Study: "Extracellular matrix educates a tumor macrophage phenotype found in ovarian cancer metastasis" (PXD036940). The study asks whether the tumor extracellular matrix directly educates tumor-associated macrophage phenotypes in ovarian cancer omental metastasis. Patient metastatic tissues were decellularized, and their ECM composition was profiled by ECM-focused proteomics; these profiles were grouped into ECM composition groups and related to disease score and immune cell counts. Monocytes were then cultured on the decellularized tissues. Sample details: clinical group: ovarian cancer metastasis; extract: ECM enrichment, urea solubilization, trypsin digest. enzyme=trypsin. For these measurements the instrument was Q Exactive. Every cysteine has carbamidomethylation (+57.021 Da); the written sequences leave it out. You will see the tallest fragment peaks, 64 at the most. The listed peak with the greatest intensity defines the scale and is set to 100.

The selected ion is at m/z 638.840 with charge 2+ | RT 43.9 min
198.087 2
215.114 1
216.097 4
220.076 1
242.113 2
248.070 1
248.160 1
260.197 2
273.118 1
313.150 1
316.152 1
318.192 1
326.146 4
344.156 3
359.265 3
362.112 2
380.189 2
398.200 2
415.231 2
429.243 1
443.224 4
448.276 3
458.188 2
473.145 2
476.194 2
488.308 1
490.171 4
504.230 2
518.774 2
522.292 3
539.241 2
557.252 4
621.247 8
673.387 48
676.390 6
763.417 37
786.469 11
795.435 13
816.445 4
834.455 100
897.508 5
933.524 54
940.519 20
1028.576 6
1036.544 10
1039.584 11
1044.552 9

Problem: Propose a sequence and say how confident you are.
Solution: AGSQVASTSEVLK
Chance of being right: 99%

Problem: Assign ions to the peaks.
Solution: 198.087 = b3-H2O | 216.097 = b3 | 260.197 = y2 | 273.118 = int(GSQ) | 316.152 = int(SEV) | 326.146 = b4-H2O | 344.156 = b4 | 359.265 = y3 | 415.231 = a5 | 443.224 = b5 | 488.308 = y4 | 522.292 = y10-H2O++ | 676.390 = y6 | 763.417 = y7 | 816.445 = y8-H2O | 834.455 = y8 | 933.524 = y9 | 1044.552 = y10-NH3